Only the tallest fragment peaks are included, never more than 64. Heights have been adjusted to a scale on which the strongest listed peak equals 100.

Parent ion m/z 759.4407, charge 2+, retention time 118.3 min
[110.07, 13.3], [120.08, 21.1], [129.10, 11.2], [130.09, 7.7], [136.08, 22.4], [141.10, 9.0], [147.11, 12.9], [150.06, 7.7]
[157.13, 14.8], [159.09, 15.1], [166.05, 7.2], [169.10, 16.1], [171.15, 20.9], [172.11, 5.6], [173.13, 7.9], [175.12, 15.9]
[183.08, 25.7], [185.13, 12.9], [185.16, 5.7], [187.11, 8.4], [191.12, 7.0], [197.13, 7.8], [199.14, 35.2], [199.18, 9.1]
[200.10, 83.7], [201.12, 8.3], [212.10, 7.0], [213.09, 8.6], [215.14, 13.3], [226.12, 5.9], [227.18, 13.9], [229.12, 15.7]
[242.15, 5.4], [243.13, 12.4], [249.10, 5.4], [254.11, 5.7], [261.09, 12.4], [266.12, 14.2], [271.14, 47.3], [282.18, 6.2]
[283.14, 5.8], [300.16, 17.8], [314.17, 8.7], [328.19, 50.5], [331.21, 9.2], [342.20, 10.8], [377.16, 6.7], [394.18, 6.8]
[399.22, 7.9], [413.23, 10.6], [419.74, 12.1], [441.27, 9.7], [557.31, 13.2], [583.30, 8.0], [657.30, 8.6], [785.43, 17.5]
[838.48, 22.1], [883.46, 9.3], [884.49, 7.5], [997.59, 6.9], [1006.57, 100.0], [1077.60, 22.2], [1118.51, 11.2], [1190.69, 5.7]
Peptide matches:
1) VVEIAPAPALPEGVR (prob. 99%)
Modifications: none | Formula: C69H116N18O20 | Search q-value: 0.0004 | Species: Caenorhabditis elegans
Assignments:
a2 171.15
y1 175.12
b2 199.14
int(IAP) 282.18
int(EIA) 314.17
b3 328.19
y3 331.21
int(VEI) 342.20
y8^2 419.74
b4 441.27
y5 557.31
y8 838.48
y10 1006.57
y11 1077.60
y12 1190.69

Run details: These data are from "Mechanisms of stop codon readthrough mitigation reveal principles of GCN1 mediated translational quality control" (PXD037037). The study covers Caenorhabditis elegans and Homo sapiens. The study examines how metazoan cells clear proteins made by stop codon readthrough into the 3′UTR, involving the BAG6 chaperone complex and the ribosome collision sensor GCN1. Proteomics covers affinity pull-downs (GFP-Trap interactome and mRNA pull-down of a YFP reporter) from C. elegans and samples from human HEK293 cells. Digestion was done with trypsin. Run on Q Exactive HF, fragmented with HCD.